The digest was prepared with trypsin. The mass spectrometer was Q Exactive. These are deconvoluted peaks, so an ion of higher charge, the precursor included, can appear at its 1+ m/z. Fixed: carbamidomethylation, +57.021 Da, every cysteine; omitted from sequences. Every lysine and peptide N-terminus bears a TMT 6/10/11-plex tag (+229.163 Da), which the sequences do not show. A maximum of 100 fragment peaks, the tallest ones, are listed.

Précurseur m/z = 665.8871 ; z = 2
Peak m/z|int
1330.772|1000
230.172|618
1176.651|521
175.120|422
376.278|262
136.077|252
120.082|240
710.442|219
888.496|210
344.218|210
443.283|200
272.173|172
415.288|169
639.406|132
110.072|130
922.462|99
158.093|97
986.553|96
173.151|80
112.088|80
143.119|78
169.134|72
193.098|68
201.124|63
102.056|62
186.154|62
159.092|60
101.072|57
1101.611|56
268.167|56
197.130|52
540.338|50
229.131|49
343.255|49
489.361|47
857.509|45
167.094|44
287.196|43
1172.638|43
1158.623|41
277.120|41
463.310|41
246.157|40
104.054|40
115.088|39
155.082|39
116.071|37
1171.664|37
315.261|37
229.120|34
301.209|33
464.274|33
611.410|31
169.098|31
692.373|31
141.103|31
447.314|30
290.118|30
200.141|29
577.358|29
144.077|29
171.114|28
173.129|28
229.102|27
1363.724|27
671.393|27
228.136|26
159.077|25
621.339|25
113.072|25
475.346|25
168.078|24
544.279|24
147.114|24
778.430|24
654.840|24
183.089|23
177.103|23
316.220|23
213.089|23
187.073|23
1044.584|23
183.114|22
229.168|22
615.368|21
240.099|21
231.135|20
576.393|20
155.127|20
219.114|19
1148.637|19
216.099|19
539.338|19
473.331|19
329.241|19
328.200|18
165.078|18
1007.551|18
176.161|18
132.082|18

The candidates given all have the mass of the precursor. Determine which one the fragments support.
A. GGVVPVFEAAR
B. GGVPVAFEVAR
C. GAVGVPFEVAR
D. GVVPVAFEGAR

B, GGVPVAFEVAR. Matching the b and y ions to the spectrum gives 9 for A, 14 for B, 8 for C and 4 for D.

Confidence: 0.99
Interpreted peaks:
102.056  imm(E)
112.088  imm(R-NH3)
120.082  imm(F)
158.093  y1-NH3
175.120  y1
229.131  y2-NH3
230.172  cleaved tag
246.157  y2
268.167  int(PVA)
287.196  b1
316.220  a2
328.200  y3-NH3
344.218  b2
415.288  a3
443.283  b3
540.338  b4
544.279  int(PVAFE)
611.410  a5
621.339  y5
639.406  b5
692.373  y6
710.442  b6
857.509  b7
888.496  y8
986.553  b8
1044.584  y10
1330.772  parent